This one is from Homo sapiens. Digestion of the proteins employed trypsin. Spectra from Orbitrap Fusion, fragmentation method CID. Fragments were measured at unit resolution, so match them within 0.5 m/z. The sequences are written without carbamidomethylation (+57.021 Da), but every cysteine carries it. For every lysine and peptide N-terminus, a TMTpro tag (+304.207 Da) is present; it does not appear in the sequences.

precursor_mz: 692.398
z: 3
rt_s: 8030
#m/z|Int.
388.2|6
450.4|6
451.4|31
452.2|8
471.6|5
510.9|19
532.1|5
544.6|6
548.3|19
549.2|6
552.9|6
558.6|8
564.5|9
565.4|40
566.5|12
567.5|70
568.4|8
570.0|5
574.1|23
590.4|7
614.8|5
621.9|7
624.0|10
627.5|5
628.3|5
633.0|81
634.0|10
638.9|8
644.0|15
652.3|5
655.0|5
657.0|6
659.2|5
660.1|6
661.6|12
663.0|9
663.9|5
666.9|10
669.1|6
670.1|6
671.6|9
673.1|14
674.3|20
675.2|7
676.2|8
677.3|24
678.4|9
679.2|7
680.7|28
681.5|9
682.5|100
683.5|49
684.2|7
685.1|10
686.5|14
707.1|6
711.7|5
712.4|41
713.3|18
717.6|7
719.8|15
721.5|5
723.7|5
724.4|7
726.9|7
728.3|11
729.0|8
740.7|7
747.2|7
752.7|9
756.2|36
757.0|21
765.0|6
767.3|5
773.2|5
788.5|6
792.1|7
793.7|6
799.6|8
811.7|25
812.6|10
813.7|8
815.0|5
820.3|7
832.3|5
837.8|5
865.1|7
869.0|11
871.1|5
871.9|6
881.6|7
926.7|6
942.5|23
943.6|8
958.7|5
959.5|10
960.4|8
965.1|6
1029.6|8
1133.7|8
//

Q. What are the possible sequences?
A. TGTLTQNIMVFNK, 99%

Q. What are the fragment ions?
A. 682.5 = b10 2+, 633.0 = b9 2+, 567.5 = b8 2+, 712.4 = y3, 565.4 = y2, 756.2 = b11 2+, 451.4 = y1, 811.7 = y4, 677.3 = b4, 942.5 = y5, 510.9 = b7 2+, 548.3 = y2-NH3, 713.3 = y3 isotope, 686.5 = prec-H2O 3+, 566.5 = y2 isotope, 624.0 = b9-H2O 2+, 812.6 = y4 isotope, 678.4 = b4 isotope, 564.5 = b3, 1133.7 = b8, 558.6 = b8-H2O 2+, 452.2 = y1 isotope, 943.6 = y5 isotope, 549.2 = y2-NH3 isotope

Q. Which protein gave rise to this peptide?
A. Phospholipid-transporting ATPase ID (ATP8B2, P98198), residues 413 to 425.

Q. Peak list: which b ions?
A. b3, b4, b7, b8, b9, b10 and b11.

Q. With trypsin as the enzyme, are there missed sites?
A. There are none.

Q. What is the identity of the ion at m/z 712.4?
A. The m/z 712.4 peak is y3, meaning the last 3 residues (FNK), charge 1+.